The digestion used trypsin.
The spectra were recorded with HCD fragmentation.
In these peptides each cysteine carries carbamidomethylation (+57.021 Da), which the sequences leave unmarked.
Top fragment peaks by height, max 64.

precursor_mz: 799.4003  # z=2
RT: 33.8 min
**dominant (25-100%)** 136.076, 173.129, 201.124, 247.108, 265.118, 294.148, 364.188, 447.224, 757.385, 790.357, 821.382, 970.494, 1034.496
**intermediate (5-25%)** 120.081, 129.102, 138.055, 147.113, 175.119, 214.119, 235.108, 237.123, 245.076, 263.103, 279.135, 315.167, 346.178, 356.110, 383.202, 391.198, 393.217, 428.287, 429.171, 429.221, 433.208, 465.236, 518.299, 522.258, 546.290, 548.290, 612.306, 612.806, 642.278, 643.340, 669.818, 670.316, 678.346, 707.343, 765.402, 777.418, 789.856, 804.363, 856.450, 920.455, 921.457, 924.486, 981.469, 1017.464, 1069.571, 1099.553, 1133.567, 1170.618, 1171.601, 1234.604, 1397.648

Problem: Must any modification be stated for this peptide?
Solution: Yes, report oxidation on M13.

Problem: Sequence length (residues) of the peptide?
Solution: It contains 14 residues.

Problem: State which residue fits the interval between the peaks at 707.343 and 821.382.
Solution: The gap amounts to 114.039; the matching residue is asparagine (N) at residue mass 114.043.

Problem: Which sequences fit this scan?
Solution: SLYTVNVNGQEVM[Oxidation]K (almost certain, 99%)

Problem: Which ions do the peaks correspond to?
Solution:
129.102 → y1-H2O
136.076 → Imm-Y
147.113 → y1
173.129 → a2
201.124 → b2
214.119 → int. VN
237.123 → int. YT-CO
247.108 → int. YT-H2O
265.118 → int. YT
294.148 → y2
315.167 → int. TVN
346.178 → b3-H2O
364.188 → b3
393.217 → y3
429.171 → int. NGQE
447.224 → b4-H2O
465.236 → b4
522.258 → y4
546.290 → b5-H2O
643.340 → y6-CH4SO
678.346 → b6
707.343 → y6
757.385 → y7-CH4SO
777.418 → b7
804.363 → y7-NH3
821.382 → y7
856.450 → y8-CH4SO
920.455 → y8
921.457 → y8 M+1
970.494 → y9-CH4SO
1017.464 → y9-NH3
1034.496 → y9
1069.571 → y10-CH4SO
1133.567 → y10
1170.618 → y11-CH4SO
1234.604 → y11

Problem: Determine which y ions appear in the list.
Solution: y1, y2, y3, y4, y6, y7, y8, y9, y10 and y11.

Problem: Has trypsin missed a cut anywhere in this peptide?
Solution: None present.